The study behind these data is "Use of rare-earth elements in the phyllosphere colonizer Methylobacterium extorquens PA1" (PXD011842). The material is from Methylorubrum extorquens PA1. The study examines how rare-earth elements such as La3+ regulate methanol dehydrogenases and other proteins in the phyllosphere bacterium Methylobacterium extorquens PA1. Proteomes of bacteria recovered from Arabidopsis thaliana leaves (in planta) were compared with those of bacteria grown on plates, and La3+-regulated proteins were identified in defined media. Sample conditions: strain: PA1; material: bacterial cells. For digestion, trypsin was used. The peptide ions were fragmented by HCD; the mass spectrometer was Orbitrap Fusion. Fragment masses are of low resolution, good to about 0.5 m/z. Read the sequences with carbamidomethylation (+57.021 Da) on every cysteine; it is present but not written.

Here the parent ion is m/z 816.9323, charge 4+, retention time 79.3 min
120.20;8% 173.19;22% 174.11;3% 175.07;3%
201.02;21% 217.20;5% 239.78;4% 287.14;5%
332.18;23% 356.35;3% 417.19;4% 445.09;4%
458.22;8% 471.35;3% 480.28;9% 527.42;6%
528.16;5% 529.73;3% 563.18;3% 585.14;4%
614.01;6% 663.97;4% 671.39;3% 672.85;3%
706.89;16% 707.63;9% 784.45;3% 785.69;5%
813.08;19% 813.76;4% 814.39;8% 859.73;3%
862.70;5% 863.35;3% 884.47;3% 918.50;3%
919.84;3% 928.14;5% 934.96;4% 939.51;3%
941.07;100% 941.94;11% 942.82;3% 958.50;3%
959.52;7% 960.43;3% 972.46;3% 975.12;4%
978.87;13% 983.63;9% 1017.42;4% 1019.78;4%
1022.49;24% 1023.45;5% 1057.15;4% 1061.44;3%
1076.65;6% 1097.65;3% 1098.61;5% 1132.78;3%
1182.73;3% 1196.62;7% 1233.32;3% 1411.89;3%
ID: TVMIPEENAKDIAEVPDSVKN(+0.98)GLEIIPVSR (high)
Modifications: deamidation on N21; Calculated monoisotopic mass: 3263.6959 Da; Bond coverage: 11 of 29; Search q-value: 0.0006; Measured neutral mass: 3263.700 Da; Residues whose order the peaks leave open: T1-V2, P5-E7, N8-K10, D11-E14, P16-V19, G22-I26, P27-R30
Labelled peaks:
120.20;8%[unassigned] 173.19;22%[a2] 174.11;3%[unassigned] 175.07;3%[unassigned]
201.02;21%[b2] 217.20;5%[unassigned] 239.78;4%[unassigned] 287.14;5%[unassigned]
332.18;23%[b3] 356.35;3%[unassigned] 417.19;4%[unassigned] 445.09;4%[b4]
458.22;8%[y4] 471.35;3%[unassigned] 480.28;9%[unassigned] 527.42;6%[unassigned]
528.16;5%[unassigned] 529.73;3%[unassigned] 563.18;3%[unassigned] 585.14;4%[unassigned]
614.01;6%[y11++] 663.97;4%[unassigned] 671.39;3%[unassigned] 672.85;3%[unassigned]
706.89;16%[b13++ or y13++] 707.63;9%[unassigned] 784.45;3%[unassigned] 785.69;5%[unassigned]
813.08;19%[y15++] 813.76;4%[unassigned] 814.39;8%[unassigned] 859.73;3%[unassigned]
862.70;5%[y16++] 863.35;3%[unassigned] 884.47;3%[unassigned] 918.50;3%[unassigned]
919.84;3%[unassigned] 928.14;5%[unassigned] 934.96;4%[unassigned] 939.51;3%[unassigned]
941.07;100%[y26+++] 941.94;11%[unassigned] 942.82;3%[unassigned] 958.50;3%[unassigned]
959.52;7%[unassigned] 960.43;3%[unassigned] 972.46;3%[unassigned] 975.12;4%[unassigned]
978.87;13%[y27+++] 983.63;9%[y9] 1017.42;4%[unassigned] 1019.78;4%[unassigned]
1022.49;24%[y28+++] 1023.45;5%[unassigned] 1057.15;4%[unassigned] 1061.44;3%[unassigned]
1076.65;6%[y20++] 1097.65;3%[unassigned] 1098.61;5%[y10] 1132.78;3%[unassigned]
1182.73;3%[unassigned] 1196.62;7%[unassigned] 1233.32;3%[y23++] 1411.89;3%[unassigned]